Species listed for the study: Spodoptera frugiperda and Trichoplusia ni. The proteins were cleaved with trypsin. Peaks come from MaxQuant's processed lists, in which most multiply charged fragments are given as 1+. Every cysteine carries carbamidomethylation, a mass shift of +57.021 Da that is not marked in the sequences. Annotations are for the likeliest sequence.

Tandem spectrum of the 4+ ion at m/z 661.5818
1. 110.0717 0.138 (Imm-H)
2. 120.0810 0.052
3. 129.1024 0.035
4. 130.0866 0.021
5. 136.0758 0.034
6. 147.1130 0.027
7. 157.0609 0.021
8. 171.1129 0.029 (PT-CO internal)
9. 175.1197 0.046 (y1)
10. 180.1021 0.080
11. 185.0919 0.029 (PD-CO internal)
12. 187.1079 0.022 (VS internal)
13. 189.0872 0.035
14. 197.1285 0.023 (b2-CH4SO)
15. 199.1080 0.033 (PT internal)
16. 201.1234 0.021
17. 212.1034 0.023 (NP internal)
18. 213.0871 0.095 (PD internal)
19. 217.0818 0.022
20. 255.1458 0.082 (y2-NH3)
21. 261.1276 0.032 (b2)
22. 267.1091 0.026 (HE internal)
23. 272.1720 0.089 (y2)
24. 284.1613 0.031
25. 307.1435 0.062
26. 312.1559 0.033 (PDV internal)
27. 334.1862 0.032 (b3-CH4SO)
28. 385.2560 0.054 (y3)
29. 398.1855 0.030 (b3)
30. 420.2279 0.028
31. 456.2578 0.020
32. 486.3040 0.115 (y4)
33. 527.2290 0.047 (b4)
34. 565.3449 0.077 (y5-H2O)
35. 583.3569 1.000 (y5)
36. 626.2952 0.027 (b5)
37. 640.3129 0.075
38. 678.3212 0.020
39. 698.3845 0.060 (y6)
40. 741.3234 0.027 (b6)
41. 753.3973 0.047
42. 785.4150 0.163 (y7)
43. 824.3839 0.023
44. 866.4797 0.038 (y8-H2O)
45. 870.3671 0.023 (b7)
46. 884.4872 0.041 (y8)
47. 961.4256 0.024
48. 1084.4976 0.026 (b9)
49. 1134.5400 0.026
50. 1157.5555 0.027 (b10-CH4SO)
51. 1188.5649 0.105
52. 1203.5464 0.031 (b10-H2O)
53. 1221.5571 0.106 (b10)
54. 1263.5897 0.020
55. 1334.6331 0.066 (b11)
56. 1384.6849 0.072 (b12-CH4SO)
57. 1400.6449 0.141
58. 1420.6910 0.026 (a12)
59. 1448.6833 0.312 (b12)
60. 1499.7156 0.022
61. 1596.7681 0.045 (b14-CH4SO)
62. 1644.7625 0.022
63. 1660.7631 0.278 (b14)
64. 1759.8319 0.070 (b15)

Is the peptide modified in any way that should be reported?
Affirmative: oxidation on M2.

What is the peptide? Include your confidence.
IM[Oxidation]HEVDELTHINPDVVSDPTLPR
How sure: near certain

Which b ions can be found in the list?
b2, b3, b4, b5, b6, b7, b9, b10, b11, b12, b14 and b15.

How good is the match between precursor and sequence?
We calculate m/z 661.5825, so the error is -1.1 ppm.